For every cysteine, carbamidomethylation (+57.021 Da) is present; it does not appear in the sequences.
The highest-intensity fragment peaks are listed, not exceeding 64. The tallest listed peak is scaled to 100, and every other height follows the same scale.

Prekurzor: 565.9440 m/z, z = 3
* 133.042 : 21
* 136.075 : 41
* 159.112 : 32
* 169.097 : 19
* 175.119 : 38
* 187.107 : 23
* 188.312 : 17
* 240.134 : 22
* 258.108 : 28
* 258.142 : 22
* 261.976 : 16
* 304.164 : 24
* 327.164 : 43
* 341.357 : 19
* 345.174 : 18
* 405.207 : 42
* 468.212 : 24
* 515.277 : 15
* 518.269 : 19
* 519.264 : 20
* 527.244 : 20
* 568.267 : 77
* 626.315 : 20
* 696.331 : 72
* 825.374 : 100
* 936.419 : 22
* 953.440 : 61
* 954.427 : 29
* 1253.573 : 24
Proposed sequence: VSASVAEVQEQYTER
Reliability: near certain, 99%
Molecular formula: C71H114N20O28; Theoretical neutral mass: 1694.8111 Da; Mass error: -0.6 ppm; Share of listed intensity explained: 80%; Backbone bonds with an ion: 11 of 14; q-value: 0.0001; Protein: Inverted formin-2 (INF2, Q27J81); Protein positions: 854-868; Neutral mass: 1694.810 Da
Annotated peaks: 136.075: immonium Y, 159.112: a2, 169.097: b2-H2O, 175.119: y1, 187.107: b2, 240.134: b3-H2O, 258.108: QE internal, 258.142: b3, 304.164: y2, 327.164: b4-H2O, 345.174: b4, 405.207: y3, 468.212: y7-H2O^2, 515.277: b6, 568.267: y4, 626.315: b7-H2O, 696.331: y5, 825.374: y6, 936.419: y7-NH3, 953.440: y7

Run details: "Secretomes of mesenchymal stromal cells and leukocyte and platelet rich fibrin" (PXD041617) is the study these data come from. This one is from Homo sapiens. Experimental condition: material: L-PRF conditioned medium; extract: conditioned medium, 3 kDa ultrafiltration. Cleaved with trypsin. Instrument = LTQ Orbitrap Elite; fragmentation = HCD.